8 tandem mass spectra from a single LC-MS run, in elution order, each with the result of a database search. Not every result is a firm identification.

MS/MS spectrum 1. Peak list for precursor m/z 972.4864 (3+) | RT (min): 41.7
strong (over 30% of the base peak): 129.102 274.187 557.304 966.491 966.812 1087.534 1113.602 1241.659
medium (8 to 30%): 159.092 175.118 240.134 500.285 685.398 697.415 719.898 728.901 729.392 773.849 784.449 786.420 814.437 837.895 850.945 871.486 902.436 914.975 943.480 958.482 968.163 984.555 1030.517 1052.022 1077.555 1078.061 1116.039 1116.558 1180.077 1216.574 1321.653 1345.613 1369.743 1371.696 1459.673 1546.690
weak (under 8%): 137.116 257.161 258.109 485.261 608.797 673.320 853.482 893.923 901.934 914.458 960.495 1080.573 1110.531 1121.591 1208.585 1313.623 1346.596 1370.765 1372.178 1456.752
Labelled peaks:
  175.118 y1
  274.187 y2
  500.285 y4
  557.304 y5
  685.398 y6
  814.437 y7
  943.480 y8
  1030.517 y9
  1087.534 y10
  1216.574 y11
  608.797 y11++
  1345.613 y12
  673.320 y12++
  1459.673 y13
  1546.690 y14
  773.849 y14++
  837.895 y15++
  901.934 y16++
  485.261 b4
  697.415 b6
  784.449 b7
  871.486 b8
  984.555 b9
  1113.602 b10
  1241.659 b11
  1369.743 b12
  728.901 b13++
  914.975 b16++
  1116.039 b20++
  1180.077 b21++
  1208.585 b22++
  1321.653 b24++
  257.161 y2-NH3
  853.482 b8-H2O
  719.898 b13-H2O++
  966.491 precursor-H2O+++
  966.812 precursor-NH3+++
  258.109 int EQ
  159.092 imm W
  902.436 y16++ iso1
Proposed sequence: AAWRVLSSIEQKSNEEGSEEKGPEVR
Match confidence: 99%
Lower-ranked matches: none found
Modified residues: none | Monoisotopic mass: 2914.4421 Da

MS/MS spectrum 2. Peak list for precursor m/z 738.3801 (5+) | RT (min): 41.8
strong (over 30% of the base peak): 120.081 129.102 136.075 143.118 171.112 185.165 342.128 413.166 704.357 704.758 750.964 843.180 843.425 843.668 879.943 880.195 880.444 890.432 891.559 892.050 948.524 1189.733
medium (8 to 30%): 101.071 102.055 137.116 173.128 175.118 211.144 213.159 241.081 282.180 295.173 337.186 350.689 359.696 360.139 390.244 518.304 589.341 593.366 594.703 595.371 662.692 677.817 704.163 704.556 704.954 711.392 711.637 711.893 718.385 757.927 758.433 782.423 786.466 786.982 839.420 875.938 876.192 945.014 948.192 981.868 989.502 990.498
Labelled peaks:
  175.118 y1
  390.244 y3
  518.304 y4
  589.341 y5
  295.173 y5++
  718.385 y6
  359.696 y6++
  890.432 y8
  989.502 y9
  677.817 y12++
  171.112 b2
  945.014 b18++
  990.498 b28+++
  350.689 y6-H2O++
  143.118 a2
  101.071 imm Q
  102.055 imm E
  120.081 imm F
  136.075 imm Y
Proposed sequence: AVFPSIVGRPRHQGVMVGMGQKDSYVGDEAQSKR with an M+1 precursor
Match confidence: 90%
Lower-ranked matches: none found
Modified residues: none | Monoisotopic mass: 3685.8570 Da

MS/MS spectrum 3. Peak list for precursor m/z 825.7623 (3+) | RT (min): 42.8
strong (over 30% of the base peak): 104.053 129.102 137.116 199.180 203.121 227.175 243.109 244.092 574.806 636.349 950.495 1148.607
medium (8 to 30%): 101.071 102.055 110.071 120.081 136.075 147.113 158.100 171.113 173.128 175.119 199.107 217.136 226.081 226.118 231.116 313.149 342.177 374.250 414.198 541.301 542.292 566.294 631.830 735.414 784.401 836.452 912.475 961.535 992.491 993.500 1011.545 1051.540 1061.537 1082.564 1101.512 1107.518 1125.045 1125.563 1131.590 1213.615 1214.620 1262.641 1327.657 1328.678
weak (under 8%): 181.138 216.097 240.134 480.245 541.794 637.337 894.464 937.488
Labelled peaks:
  175.119 y1
  374.250 y3
  636.349 y5
  735.414 y6
  836.452 y7
  950.495 y8
  1051.540 y9
  1148.607 y10
  574.806 y10++
  1262.641 y11
  631.830 y11++
  1125.045 y21++
  227.175 b2
  541.301 b6
  912.475 b9
  1011.545 b10
  1082.564 b11
  541.794 b11++
  1213.615 b12
  1327.657 b13
  1131.590 y10-NH3
  566.294 y10-NH3++
  894.464 b9-H2O
  199.180 a2
  171.113 int IG
  199.107 int PT
  216.097 int TN
  244.092 int N[Deamidated]Q
  313.149 int NPT
  414.198 int N[Deamidated]QVA
  101.071 imm Q
  104.053 imm M
  120.081 imm F
  1214.620 b12 iso1
Proposed sequence: LIGDAAKN[Deamidated]QVAMNPTNTVFDAKR
Match confidence: 55%
Lower-ranked matches: LIGDAAKNQ[Deamidated]VAMNPTNTVFDAKR [40%]

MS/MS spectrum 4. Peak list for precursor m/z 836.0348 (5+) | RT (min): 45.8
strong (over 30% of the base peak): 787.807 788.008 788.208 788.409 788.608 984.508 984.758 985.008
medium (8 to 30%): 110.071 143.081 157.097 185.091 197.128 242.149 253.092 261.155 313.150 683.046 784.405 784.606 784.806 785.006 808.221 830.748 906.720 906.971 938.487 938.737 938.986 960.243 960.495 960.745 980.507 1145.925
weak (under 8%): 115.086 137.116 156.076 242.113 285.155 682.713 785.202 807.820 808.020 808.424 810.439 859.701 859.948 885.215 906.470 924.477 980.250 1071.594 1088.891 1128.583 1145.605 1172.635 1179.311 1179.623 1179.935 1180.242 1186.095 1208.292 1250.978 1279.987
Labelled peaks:
  261.155 y2
  810.439 y7
  682.713 y18+++
  1088.891 y28+++
  1145.605 y30+++
  1208.292 y32+++
  1250.978 y34+++
  1279.987 y35+++
  787.807 y36^5
  143.081 b2
  242.149 b3
  115.086 a2
  110.071 imm H
  683.046 y18+++ iso1
  788.008 y36^5 iso1
  788.208 y36^5 iso2
  788.409 y36^5 iso3
Proposed sequence: AAVPSGASTGIYEALELRDNDKTRYMGKGVSKAVEHINK
Match confidence: 90%
Lower-ranked matches: none found
Modified residues: none | Monoisotopic mass: 4175.1433 Da

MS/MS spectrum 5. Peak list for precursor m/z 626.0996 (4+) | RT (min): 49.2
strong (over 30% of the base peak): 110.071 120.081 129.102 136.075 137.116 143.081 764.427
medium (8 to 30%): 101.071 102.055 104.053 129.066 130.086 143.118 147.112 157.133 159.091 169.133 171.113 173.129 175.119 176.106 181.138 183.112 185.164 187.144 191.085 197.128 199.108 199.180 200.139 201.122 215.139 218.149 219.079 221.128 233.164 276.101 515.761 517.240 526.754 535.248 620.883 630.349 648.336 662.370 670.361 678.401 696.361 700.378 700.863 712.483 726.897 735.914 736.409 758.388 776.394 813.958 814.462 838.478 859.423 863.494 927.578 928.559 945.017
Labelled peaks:
  147.112 y1
  218.149 y2
  712.483 y6
  927.578 y8
  620.883 y11++
  678.401 y12++
  735.914 y13++
  764.427 y14++
  813.958 y15++
  863.494 y16++
  535.248 b6
  648.336 b7
  776.394 b8
  129.102 y1-H2O
  130.086 y1-NH3
  200.139 y2-H2O
  201.122 y2-NH3
  517.240 b6-H2O
  758.388 b8-H2O
  221.128 a2
  101.071 imm Q
  120.081 imm F
  814.462 y15++ iso1
Proposed sequence: FTASAGIQVVGDDLTVTNPKRIAK
Match confidence: 99%
Lower-ranked matches: none found
Modified residues: none | Monoisotopic mass: 2500.3649 Da

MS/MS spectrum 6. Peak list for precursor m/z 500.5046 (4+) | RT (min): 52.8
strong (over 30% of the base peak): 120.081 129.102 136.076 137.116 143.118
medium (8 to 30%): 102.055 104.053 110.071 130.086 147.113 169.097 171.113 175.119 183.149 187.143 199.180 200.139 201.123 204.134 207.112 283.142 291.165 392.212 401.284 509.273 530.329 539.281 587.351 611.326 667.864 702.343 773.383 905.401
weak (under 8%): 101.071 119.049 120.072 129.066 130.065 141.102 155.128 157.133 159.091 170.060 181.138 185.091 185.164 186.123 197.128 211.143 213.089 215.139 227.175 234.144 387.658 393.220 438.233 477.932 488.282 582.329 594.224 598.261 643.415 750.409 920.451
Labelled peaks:
  147.113 y1
  234.144 y2
  291.165 y3
  392.212 y4
  539.281 y5
  702.343 y6
  773.383 y7
  920.451 y8
  171.113 b2
  283.142 b5++
  129.102 y1-H2O
  130.086 y1-NH3
  143.118 a2
  186.123 int GK
  187.143 int TI-CO
  197.128 int TI-H2O
  215.139 int TI
  101.071 imm Q
  102.055 imm E
  110.071 imm H
  120.081 imm F
  136.076 imm Y
Proposed sequence: AVEQHN[Deamidated]GKTIFAYFTGSK
Match confidence: 80%
Lower-ranked matches: AVEQHNGKTIFAYFTGSK with an M+1 precursor [10%]; AVEQ[Deamidated]HNGKTIFAYFTGSK [5%]

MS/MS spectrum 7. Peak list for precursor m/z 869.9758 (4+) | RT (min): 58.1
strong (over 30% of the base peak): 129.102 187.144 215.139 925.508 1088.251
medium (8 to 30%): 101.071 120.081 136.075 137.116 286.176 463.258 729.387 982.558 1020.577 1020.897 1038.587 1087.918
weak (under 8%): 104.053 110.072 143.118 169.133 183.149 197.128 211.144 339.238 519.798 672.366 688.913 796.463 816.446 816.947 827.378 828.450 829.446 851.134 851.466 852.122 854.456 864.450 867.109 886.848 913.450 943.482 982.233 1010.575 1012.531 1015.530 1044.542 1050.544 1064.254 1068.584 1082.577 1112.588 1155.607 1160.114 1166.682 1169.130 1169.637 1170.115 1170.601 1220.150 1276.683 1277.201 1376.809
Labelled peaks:
  672.366 y6
  729.387 y7
  828.450 y8
  925.508 y9
  463.258 y9++
  1038.587 y10
  519.798 y10++
  1166.682 y11
  1376.809 y13
  688.913 y13++
  796.463 y16++
  886.848 y26+++
  982.558 y29+++
  1020.897 y30+++
  1088.251 y32+++
  215.139 b2
  286.176 b3
  829.446 b16++
  943.482 b18++
  1015.530 b20++
  1220.150 b24++
  1276.683 b25++
  851.466 b25+++
  1082.577 b32+++
  1020.577 y10-H2O
  197.128 b2-H2O
  187.144 a2
  183.149 int PI-CO
  211.144 int PI
  339.238 int PIK
  104.053 imm M
Proposed sequence: TIAMDGTEGLVRGQ[Deamidated]KVLDSGAPIKIPVGPETLGR
Match confidence: 45%
Lower-ranked matches: TIAMDGTEGLVRGQKVLDSGAPIKIPVGPETLGR with an M+1 precursor [40%]

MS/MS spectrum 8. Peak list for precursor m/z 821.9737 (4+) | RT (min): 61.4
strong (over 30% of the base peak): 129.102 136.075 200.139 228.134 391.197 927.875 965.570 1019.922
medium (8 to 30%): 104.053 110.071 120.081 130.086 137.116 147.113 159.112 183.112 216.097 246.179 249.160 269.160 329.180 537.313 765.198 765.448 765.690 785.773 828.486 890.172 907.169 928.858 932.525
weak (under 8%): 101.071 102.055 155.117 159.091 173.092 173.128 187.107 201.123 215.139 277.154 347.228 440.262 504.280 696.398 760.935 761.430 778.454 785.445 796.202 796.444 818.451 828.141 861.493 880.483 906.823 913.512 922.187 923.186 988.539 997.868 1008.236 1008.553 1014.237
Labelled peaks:
  147.113 y1
  246.179 y2
  347.228 y3
  785.445 y23+++
  828.141 y24+++
  890.172 y26+++
  927.875 y27+++
  965.570 y28+++
  1019.922 y29+++
  228.134 b2
  391.197 b3
  504.280 b4
  129.102 y1-H2O
  130.086 y1-NH3
  201.123 y4-NH3++
  200.139 a2
  159.112 int SV-CO
  173.092 int AT
  187.107 int SV
  249.160 int LY-CO
  277.154 int LY
  104.053 imm M
  136.075 imm Y
  785.773 y23+++ iso1
Proposed sequence: NLYIISVKGIKGRLNRLPAAGVGDMVMATVK
Match confidence: 90%
Lower-ranked matches: none found
Modified residues: none | Monoisotopic mass: 3283.8625 Da

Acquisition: Organism of origin: Homo sapiens. Experimental condition: material: cell lysate; method: SILAC, Q Exactive; silac pair: MCF-10A vs MCF-7. Protease used: trypsin. Precursors were fragmented using HCD.